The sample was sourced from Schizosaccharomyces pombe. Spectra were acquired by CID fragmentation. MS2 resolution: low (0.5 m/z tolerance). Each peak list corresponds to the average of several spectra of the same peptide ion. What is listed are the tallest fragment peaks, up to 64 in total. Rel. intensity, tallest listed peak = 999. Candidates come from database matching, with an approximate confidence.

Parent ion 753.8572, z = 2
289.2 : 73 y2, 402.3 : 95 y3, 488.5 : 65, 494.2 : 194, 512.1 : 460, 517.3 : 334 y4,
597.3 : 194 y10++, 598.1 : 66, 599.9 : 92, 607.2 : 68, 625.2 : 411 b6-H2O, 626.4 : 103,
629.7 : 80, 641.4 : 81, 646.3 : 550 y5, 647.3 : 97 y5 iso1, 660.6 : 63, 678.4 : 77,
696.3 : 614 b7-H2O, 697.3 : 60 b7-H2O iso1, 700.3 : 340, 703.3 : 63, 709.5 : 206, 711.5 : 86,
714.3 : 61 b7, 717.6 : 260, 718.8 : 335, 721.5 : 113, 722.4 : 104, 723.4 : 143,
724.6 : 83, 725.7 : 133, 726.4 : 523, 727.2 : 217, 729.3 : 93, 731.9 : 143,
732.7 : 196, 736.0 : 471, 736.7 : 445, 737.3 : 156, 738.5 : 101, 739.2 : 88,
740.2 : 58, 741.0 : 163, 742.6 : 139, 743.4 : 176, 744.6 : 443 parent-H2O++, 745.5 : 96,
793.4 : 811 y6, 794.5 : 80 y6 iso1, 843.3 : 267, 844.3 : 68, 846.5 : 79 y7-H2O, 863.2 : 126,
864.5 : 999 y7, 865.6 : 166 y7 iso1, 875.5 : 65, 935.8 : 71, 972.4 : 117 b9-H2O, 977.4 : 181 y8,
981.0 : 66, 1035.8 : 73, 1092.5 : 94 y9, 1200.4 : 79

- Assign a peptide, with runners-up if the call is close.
  EPSTDIAFEDLNR 99%

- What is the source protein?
  Uncharacterized transcriptional regulatory protein PB24D3.01 (SPAPB24D3.01, Q9C0Z1), residues 527 to 539.

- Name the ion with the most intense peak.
  The signal at m/z 864.5 corresponds to y7, namely the last 7 residues (AFEDLNR), charge 1+.